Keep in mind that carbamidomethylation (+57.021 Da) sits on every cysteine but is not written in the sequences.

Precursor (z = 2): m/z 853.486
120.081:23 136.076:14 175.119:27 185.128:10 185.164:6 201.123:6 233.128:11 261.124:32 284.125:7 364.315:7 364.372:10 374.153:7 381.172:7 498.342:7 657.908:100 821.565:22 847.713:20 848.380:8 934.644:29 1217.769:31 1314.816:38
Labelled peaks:
y1 175.119
y4 498.342
y7 821.565
y8 934.644
y11 1217.769
y12 1314.816
y12^2 657.908
b2 261.124
b3-18 374.153
a2 233.128
int PAD 284.125
imm Y 136.076
Sequence: YPMPPADLPLLPILR, 99%
Formula: C82H132N18O19S
Theoretical neutral mass: 1704.9637 Da
Matched intensity: 77%
Cleavages seen: 7 of 14
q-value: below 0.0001
Organism: Paracoccus denitrificans
Residues whose order the peaks leave open: Y1-P2, P5-D7, P9-L11, P12-L14

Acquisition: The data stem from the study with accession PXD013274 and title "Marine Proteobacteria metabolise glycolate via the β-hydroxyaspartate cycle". The material is from Paracoccus denitrificans PD1222. Sample details: strain: PD1222; material: cells; time: mid-exponential phase; extract: SDS lysate, tryptic peptides (SP3). Peptides were produced with trypsin as the protease. The instrument used was Q Exactive.